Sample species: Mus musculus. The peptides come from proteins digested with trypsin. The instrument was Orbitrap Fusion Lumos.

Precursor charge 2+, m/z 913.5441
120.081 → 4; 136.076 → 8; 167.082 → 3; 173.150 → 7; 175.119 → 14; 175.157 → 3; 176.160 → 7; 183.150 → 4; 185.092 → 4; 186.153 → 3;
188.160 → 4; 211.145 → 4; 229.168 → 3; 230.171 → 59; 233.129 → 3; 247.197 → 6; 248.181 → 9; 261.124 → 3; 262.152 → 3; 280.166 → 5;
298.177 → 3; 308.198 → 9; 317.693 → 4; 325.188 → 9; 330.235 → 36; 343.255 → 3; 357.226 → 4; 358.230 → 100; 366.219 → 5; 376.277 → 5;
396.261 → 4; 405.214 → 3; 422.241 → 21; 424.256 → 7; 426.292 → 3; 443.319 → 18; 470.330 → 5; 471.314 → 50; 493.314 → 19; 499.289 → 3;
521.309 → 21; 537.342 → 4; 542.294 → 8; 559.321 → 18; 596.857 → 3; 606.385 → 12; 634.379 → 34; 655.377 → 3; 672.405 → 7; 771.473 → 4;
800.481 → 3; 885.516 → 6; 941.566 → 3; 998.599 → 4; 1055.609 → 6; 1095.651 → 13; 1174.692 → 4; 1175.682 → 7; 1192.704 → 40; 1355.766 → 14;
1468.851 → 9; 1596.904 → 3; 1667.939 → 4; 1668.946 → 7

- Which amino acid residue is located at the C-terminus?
  Arginine, R.

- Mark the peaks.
  136.076  imm Y
167.082  int(PS-H2O)
175.119  y1
183.150  int(PI-CO)
185.092  int(PS)
211.145  int(PI)
230.171  tag ion
233.129  int(YP-CO)
261.124  int(YP)
262.152  y2
280.166  int(LPS-H2O)
298.177  int(LPS)
308.198  int(PPI)
325.188  int(PIN)
330.235  a1
357.226  y3-H2O
358.230  b1
422.241  int(PPIN)
424.256  int(PINV)
443.319  a2
471.314  b2
521.309  int(PPINV)
537.342  int(PINVL)
542.294  y5-NH3
559.321  y5
596.857  y11++
606.385  a3
634.379  b3
655.377  y6-NH3
672.405  y6
771.473  y7
885.516  y8
941.566  b6
998.599  y9
1055.609  b7
1095.651  y10
1174.692  y11-H2O
1175.682  y11-NH3
1192.704  y11
1355.766  y12
1468.851  y13

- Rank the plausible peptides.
  (tmt)-QIYPPINVLPSLSR, probability 99%

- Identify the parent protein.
  V-type proton ATPase subunit B, brain isoform (Atp6v1b2, P62814), residues 387 to 400.

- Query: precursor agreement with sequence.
  The calculated m/z equals 913.5405; accordingly, the error equals +3.9 ppm.